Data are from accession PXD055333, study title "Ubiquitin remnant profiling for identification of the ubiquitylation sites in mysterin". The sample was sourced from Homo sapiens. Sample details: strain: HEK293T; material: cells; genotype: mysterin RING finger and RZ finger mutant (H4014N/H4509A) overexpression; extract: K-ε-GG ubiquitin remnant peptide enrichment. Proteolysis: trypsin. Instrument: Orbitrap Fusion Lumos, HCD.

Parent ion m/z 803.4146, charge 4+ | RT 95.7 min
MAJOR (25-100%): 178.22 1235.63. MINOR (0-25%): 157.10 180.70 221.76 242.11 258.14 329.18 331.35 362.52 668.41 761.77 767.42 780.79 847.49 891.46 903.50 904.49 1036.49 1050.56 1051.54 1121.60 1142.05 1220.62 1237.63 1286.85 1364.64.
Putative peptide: SGLAIVSQHDLDQLQADAINAFGESLQK(+114.04)K (confidence 60%)
Ion assignments: 258.14 -> b3, 329.18 -> b4, 903.50 -> y7, 1050.56 -> y8, 1121.60 -> b11, 1235.63 -> y10